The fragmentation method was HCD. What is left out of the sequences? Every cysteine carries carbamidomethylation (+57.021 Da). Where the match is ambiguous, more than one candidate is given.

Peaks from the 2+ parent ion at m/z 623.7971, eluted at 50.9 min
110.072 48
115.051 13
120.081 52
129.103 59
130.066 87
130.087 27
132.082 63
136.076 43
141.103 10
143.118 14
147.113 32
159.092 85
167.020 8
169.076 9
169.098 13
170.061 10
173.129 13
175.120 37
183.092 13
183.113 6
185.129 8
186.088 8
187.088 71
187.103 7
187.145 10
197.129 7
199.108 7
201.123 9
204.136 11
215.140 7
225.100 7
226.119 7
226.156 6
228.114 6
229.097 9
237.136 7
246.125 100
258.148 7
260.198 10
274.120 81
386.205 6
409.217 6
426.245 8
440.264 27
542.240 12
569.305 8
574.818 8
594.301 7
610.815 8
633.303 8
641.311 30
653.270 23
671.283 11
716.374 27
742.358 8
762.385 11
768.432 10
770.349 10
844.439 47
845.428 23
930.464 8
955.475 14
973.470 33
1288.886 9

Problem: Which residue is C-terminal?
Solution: Lysine, i.e. K.

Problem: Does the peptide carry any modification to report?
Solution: Yes, this peptide carries deamidation on Q7.

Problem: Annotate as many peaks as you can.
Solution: 147.113 -> y1, 204.136 -> y2, 440.264 -> y4, 569.305 -> y5, 716.374 -> y6, 844.439 -> y8, 973.470 -> y9, 274.120 -> b2, 129.103 -> y1-H2O, 130.087 -> y1-NH3, 955.475 -> y9-H2O, 542.240 -> b10-NH3++, 246.125 -> a2, 237.136 -> int HV, 110.072 -> H immonium, 120.081 -> F immonium, 159.092 -> W immonium

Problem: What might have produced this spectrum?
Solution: SWEGAFQ[+0.9840]HVGK, 99%

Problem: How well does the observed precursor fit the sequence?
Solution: The calculated value is m/z 623.7962, and the resulting error is +1.5 ppm.

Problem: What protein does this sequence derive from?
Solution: Elongation factor 1-gamma (EEF1G, P26641), residues 418 to 428.

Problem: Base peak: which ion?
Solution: m/z 246.125 represents a2, namely the first 2 residues (SW), charge 1+, minus CO.

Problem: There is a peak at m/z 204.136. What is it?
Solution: The ion y2 accounts for m/z 204.136: the last 2 residues (GK), charge 1+.